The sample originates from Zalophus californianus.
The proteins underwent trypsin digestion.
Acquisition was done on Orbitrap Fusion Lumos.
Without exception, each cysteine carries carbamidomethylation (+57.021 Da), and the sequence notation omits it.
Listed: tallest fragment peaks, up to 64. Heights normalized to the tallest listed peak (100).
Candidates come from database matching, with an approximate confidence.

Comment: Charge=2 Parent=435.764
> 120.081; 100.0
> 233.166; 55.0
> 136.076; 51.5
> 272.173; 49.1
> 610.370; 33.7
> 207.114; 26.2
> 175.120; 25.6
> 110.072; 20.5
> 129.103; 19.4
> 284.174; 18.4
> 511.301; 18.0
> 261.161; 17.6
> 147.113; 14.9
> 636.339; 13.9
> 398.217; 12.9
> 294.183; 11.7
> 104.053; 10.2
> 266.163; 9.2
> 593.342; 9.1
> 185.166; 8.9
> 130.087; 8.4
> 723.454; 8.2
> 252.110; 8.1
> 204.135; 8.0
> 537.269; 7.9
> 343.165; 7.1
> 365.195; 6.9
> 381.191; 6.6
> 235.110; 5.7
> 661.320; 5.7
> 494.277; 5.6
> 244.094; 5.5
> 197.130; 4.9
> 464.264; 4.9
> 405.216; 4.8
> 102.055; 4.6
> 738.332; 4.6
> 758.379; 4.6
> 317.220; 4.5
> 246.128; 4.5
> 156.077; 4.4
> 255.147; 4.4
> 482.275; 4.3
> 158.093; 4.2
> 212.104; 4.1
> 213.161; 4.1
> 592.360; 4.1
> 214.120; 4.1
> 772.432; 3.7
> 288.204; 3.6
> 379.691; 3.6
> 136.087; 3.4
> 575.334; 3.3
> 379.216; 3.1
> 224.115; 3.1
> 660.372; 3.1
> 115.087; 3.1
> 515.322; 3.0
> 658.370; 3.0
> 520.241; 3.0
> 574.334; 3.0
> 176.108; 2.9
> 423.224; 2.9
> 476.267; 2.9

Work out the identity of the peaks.
- 147.113: y1 +K
- 284.174: y2 +H
- 398.217: y3 +N
- 511.301: y4 +L
- 610.370: y5 +V
- 723.454: y6 +L
- 261.161: b2 +FL
- 129.103: y1-H2O
- 130.087: y1-NH3
- 266.163: y2-H2O
- 381.191: y3-NH3
- 494.277: y4-NH3
- 593.342: y5-NH3
- 233.166: a2
- 185.166: internal-LV-CO
- 213.161: internal-LV
- 224.115: internal-NH-CO
- 252.110: internal-NH
- 365.195: internal-LNH
- 464.264: internal-VLNH
- 110.072: immonium H
- 120.081: immonium F

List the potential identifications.
FLVLNHK (prob. 0.99)

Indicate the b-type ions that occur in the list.
b2.

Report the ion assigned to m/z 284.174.
m/z 284.174 is labelled y2, which refers to the last 2 residues (HK), charge 1+.